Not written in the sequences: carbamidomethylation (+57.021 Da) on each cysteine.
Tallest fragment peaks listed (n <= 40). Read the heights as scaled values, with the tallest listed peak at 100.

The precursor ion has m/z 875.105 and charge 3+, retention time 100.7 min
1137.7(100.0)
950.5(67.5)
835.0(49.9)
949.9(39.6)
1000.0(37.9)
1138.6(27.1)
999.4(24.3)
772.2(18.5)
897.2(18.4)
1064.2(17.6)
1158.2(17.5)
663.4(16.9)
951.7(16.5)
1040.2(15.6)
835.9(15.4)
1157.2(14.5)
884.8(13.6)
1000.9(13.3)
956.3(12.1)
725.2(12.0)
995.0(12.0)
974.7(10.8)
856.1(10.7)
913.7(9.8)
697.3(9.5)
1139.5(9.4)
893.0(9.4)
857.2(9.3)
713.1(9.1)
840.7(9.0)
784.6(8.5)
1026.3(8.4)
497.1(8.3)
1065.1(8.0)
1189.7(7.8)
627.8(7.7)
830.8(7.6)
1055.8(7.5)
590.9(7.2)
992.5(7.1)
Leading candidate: WYFEVMVDEVAPFLTAQATHLR
Probability correct: 0.99
Calculated monoisotopic mass: 2622.2941 Da; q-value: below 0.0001; Neutral mass: 2622.293 Da; Order not fixed by the main ion series: W1-Y2, V5-M6, D8-E9, F13-L14, T15-R22
Fragment assignments: 497.1 is b3, 627.8 is y11++, 663.4 is y12++, 713.1 is y13++, 725.2 is y6 or b5, 835.0 is y15++, 856.1 is b6, 884.8 is y16++, 897.2 is y8, 949.9 is y17++ or b16++, 992.5 is y9-H2O, 1000.0 is y18++, 1064.2 is y19++, 1137.7 is y20++, 1157.2 is y10

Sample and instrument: The digesting enzyme was trypsin. Fragmentation was done with CID. Low-resolution MS/MS; allow 0.5 m/z on fragment masses.